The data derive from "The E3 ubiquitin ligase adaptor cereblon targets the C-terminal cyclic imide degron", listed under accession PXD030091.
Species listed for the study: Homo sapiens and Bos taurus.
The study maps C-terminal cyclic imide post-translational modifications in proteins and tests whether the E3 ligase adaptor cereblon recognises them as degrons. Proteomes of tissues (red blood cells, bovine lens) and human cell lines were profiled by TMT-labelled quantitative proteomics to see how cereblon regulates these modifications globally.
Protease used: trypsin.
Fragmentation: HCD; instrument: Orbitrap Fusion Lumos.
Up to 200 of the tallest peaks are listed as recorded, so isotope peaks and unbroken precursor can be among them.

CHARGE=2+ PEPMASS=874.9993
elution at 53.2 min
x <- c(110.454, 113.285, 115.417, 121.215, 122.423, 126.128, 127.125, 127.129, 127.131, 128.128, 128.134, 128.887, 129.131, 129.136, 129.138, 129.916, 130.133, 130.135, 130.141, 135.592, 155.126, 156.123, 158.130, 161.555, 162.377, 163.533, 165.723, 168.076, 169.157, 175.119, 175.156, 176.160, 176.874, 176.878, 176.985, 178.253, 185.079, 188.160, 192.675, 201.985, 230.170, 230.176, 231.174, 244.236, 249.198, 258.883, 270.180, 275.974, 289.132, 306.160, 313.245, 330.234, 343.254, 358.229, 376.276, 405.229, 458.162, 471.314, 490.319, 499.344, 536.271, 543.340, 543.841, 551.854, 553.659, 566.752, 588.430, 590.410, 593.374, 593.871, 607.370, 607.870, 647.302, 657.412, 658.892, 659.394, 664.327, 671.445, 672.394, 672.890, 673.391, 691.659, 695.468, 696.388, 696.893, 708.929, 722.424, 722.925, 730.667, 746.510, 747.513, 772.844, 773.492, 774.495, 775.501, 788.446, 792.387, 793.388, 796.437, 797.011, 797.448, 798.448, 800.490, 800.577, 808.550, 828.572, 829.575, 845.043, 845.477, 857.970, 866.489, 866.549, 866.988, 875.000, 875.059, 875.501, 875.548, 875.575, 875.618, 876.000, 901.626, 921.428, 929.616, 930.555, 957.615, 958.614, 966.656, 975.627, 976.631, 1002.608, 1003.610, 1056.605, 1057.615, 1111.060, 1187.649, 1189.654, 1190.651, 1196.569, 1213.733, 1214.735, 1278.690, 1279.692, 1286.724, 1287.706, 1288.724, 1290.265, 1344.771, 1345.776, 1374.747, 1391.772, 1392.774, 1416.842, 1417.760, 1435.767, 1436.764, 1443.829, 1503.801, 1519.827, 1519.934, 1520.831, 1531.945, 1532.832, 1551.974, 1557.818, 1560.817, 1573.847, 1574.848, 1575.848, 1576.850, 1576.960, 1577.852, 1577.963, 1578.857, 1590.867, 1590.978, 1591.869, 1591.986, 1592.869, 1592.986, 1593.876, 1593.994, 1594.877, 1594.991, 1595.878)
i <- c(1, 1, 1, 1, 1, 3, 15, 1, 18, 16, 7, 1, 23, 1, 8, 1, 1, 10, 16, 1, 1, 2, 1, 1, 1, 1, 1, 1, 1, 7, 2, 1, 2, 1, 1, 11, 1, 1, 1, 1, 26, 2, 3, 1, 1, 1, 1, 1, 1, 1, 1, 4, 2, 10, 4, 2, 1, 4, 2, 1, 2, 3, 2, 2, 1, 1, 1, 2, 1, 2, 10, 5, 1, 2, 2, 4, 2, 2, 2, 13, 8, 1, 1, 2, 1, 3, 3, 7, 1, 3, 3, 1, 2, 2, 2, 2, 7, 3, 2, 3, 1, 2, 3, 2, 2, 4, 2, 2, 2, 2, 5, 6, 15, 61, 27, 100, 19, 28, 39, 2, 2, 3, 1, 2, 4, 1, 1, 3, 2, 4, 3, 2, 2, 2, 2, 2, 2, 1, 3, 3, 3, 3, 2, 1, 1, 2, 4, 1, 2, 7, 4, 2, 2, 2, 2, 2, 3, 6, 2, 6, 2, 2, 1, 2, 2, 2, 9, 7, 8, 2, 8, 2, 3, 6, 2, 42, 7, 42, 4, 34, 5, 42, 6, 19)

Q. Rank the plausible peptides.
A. [TMT6plex]-QLK[TMT6plex]EQQMVMR
Certainty: very high, 99%

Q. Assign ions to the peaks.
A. 175.119 = y1; 306.160 = y2; 405.229 = y3; 536.271 = y4; 664.327 = y5; 792.387 = y6; 921.428 = y7; 1278.690 = y8; 1391.772 = y9; 696.388 = y9²⁺; 358.229 = b1; 471.314 = b2; 828.572 = b3; 957.615 = b4; 543.340 = b5²⁺; 1213.733 = b6; 607.370 = b6²⁺; 1344.771 = b7; 672.890 = b7²⁺; 1443.829 = b8; 722.424 = b8²⁺; 289.132 = y2-NH3; 647.302 = y5-NH3; 1374.747 = y9-NH3; 330.234 = a1; 800.577 = a3; 929.616 = a4; 866.489 = p-NH3²⁺; 875.000 = p²⁺; 230.170 = intact tag; 126.128 = reporter ion; 127.125 = reporter ion; 127.129 = reporter ion; 127.131 = reporter ion; 128.128 = reporter ion; 128.134 = reporter ion; 129.131 = reporter ion; 129.136 = reporter ion; 129.138 = reporter ion; 130.133 = reporter ion; 130.135 = reporter ion; 130.141 = reporter ion; 231.174 = intact tag 13C; 543.841 = b5²⁺ 13C; 607.870 = b6²⁺ 13C; 673.391 = b7²⁺ 13C; 696.893 = y9²⁺ 13C; 793.388 = y6 13C; 829.575 = b3 13C; 875.501 = p²⁺ 13C; 958.614 = b4 13C; 1214.735 = b6 13C; 1279.692 = y8 13C; 1345.776 = b7 13C; 1392.774 = y9 13C

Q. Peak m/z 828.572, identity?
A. The peak at m/z 828.572 is b3: the first 3 residues (QLK), charge 1+.

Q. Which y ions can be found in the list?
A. y1, y2, y3, y4, y5, y6, y7, y8 and y9.